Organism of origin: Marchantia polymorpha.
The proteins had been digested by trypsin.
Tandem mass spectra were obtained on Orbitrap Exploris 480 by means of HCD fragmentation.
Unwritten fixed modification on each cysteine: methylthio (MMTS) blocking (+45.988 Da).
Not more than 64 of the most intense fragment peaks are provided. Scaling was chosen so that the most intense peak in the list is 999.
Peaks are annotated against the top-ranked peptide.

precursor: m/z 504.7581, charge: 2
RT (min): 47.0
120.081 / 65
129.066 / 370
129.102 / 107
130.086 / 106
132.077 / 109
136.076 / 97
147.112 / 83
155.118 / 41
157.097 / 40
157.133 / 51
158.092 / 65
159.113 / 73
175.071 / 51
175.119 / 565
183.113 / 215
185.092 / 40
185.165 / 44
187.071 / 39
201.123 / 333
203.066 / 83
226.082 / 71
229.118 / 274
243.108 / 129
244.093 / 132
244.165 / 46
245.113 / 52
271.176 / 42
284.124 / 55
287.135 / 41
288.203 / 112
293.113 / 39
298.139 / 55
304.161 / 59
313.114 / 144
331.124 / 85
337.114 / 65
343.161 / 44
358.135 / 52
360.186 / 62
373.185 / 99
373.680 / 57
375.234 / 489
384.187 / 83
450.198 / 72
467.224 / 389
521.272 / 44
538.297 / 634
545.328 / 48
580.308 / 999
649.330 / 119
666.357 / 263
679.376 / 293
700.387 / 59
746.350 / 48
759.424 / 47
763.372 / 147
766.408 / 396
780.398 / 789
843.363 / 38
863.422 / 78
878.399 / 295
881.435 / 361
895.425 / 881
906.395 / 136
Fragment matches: 175.119: y1 +R, 288.203: y2 +L, 375.234: y3 +S, 538.297: y4 +Y, 666.357: y5 +Q, 780.398: y6 +N, 895.425: y7 +D, 229.118: b2 +LD, 343.161: b3 +N, 158.092: y1-17, 271.176: y2-17, 521.272: y4-17, 649.330: y5-17, 763.372: y6-17, 878.399: y7-17, 201.123: a2, 243.108: int. NQ, 358.135: int. DNQ, 136.076: imm Y
Possible sequences:
#1 LDNQYSLR (0.99)
Formula: C43H69N13O15; Calculated mass: 1007.5036 Da; Mass error: -1.9 ppm; Backbone bonds with an ion: 7 of 7; Protein: non-specific serine/threonine protein kinase (AXG93_1962s1450, A0A176WDH3); Neutral mass: 1007.502 Da
Likely co-fragmented peptide: GADSVIYER, 2+, precursor 505.25. Ions: 129.066: b2, 244.093: b3, 304.161: y2, 331.124: b4, 467.224: y3, 580.308: y4, 679.376: y5, 766.408: y6, 881.435: y7